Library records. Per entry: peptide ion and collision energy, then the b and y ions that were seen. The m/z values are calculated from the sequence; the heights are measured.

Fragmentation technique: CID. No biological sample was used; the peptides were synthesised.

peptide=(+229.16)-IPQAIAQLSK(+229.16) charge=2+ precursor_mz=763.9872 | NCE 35
343.254|380 "b1", 376.276|50 "y1", 463.308|130 "y2", 568.366|30 "b3", 576.392|100 "y3"
592.864|190 "y9(2+)", 639.403|70 "b4", 704.450|90 "y4", 752.487|60 "b5", 775.488|190 "y5"
823.524|40 "b6", 888.572|90 "y6", 951.582|50 "b7", 959.609|90 "y7", 1064.667|40 "b8"
1087.667|20 "y8", 1151.699|20 "b9", 1184.720|999 "y9"

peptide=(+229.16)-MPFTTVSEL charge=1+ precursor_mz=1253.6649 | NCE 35
361.211|100 "b1", 447.245|30 "y4", 458.263|20 "b2", 605.332|170 "b3", 649.340|10 "y6"
706.380|270 "b4", 807.427|589 "b5", 893.461|440 "y8", 906.496|869 "b6", 993.528|490 "b7"
1122.570|999 "b8"

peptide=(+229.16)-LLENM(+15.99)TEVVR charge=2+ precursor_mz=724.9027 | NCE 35
274.187|40 "y2", 343.254|759 "b1", 373.256|539 "y3", 375.694|20 "y6(2+)", 432.716|20 "y7(2+)"
456.338|440 "b2", 497.237|50 "y8(2+)", 502.298|180 "y4", 553.779|40 "y9(2+)", 585.381|999 "b3"
603.346|190 "y5", 699.424|240 "b4", 750.381|60 "y6", 846.459|190 "b5", 864.424|559 "y7"
947.507|60 "b6", 993.467|400 "y8", 1076.550|549 "b7", 1106.551|849 "y9", 1175.618|220 "b8"
1274.686|509 "b9"

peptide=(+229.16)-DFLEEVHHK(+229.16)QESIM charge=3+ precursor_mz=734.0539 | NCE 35
345.197|147 "b1", 492.266|115 "b2", 550.285|344 "b7(2+)", 551.300|360 "y7(2+)", 605.350|262 "b3"
607.276|49 "y5", 618.814|180 "b8(2+)", 619.829|279 "y8(2+)", 669.364|590 "y9(2+)", 797.443|410 "b9(2+)"
798.406|98 "y11(2+)", 854.948|33 "y12(2+)", 861.472|49 "b10(2+)", 863.435|999 "b5", 925.994|49 "b11(2+)"
928.482|147 "y13(2+)", 962.503|753 "b6", 964.534|557 "y6", 969.510|16 "b12(2+)", 1099.562|344 "b7"
1101.592|426 "y7", 1236.621|33 "b8", 1238.651|82 "y8"

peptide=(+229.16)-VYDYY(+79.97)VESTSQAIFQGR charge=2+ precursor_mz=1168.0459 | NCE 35
329.239|40 "b1", 360.199|50 "y3", 492.302|180 "b2", 504.267|30 "y9(2+)", 507.267|250 "y4"
547.783|20 "y10(2+)", 607.329|999 "b3", 620.352|150 "y5", 661.839|20 "y12(2+)", 691.389|210 "y6"
770.392|190 "b4", 783.353|40 "y13(2+)", 819.447|130 "y7", 864.885|130 "y14(2+)", 906.479|300 "y8"
922.399|110 "y15(2+)", 1003.930|130 "y16(2+)", 1007.527|290 "y9", 1013.422|420 "b5", 1094.559|919 "y10"
1112.490|649 "b6", 1223.601|330 "y11", 1241.533|519 "b7", 1322.670|230 "y12", 1328.565|90 "b8"
1429.613|30 "b9", 1516.645|40 "b10", 1565.700|170 "y13", 1644.703|140 "b11", 1715.740|140 "b12"
1728.763|659 "y14", 1828.824|280 "b13", 1843.790|180 "y15", 1975.893|80 "b14"

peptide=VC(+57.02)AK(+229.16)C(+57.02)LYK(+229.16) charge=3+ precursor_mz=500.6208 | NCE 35
260.106|90 "b2", 331.143|60 "b3", 344.704|220 "b4(2+)", 376.276|390 "y1", 406.731|50 "y4(2+)"
424.720|130 "b5(2+)", 481.262|899 "b6(2+)", 539.339|999 "y2", 562.793|230 "b7(2+)", 585.359|280 "y5(2+)"
620.878|539 "y6(2+)", 652.423|140 "y3", 688.401|60 "b4", 700.893|30 "y7(2+)", 812.454|110 "y4"

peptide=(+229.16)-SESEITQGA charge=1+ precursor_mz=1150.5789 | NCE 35
446.245|200 "b2", 533.277|150 "b3", 662.319|999 "b4", 775.404|729 "b5", 834.384|20 "y8"
876.451|390 "b6", 1004.510|270 "b7", 1061.531|80 "b8"

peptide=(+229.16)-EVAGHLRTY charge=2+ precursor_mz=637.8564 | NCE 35
276.661|20 "y4(2+)", 283.129|30 "y2", 359.213|689 "b1", 362.203|460 "b5(2+)", 373.701|10 "y6(2+)"
409.219|30 "y7(2+)", 418.745|240 "b6(2+)", 439.230|120 "y3", 458.281|450 "b2", 496.796|999 "b7(2+)"
529.318|509 "b3", 547.319|719 "b8(2+)", 552.314|180 "y4", 586.340|430 "b4", 689.373|140 "y5"
723.399|529 "b5", 746.394|400 "y6", 817.432|599 "y7", 836.483|280 "b6", 916.500|749 "y8"

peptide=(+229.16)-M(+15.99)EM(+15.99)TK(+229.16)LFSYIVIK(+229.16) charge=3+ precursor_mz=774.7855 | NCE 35
376.276|666 "y1", 489.360|666 "y2", 588.428|999 "y3", 686.374|333 "b7(2+)", 701.512|666 "y4"
811.422|666 "b9(2+)", 835.536|666 "y10(2+)", 867.964|999 "b10(2+)", 917.498|333 "b11(2+)", 951.608|333 "y6"
974.040|666 "b12(2+)"